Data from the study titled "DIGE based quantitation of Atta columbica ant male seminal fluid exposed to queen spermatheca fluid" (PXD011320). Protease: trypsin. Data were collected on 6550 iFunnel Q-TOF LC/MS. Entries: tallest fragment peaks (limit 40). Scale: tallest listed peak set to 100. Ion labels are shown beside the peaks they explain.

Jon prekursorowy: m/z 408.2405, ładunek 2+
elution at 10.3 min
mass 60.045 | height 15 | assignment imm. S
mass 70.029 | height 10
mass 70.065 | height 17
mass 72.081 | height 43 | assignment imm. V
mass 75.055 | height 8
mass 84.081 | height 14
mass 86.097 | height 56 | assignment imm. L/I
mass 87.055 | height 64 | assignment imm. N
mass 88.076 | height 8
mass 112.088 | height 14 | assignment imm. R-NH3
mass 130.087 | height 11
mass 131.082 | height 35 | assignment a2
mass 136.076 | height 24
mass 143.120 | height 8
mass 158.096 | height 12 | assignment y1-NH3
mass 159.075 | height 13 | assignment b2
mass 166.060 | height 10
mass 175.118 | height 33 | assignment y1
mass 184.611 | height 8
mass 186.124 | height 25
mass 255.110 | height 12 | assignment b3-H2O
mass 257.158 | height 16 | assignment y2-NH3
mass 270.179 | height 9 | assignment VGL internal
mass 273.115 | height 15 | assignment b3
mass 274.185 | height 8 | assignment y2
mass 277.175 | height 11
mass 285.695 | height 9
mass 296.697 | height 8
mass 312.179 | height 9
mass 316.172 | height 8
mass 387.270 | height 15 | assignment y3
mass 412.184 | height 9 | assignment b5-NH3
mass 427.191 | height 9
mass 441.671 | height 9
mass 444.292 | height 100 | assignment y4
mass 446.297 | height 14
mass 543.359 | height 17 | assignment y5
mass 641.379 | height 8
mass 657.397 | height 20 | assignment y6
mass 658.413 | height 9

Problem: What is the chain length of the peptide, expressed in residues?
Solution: Number of residues: 8.

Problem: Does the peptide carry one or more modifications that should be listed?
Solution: None.

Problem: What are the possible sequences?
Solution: ASNVGLVR
Chance of being right: 0.99

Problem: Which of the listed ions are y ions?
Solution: y1, y2, y3, y4, y5 and y6.

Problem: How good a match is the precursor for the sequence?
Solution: From the calculated m/z, 408.2403, an error of +0.4 ppm follows.

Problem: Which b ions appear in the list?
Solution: b2 and b3.

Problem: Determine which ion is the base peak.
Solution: The m/z 444.292 peak is y4, meaning the last 4 residues (GLVR), charge 1+.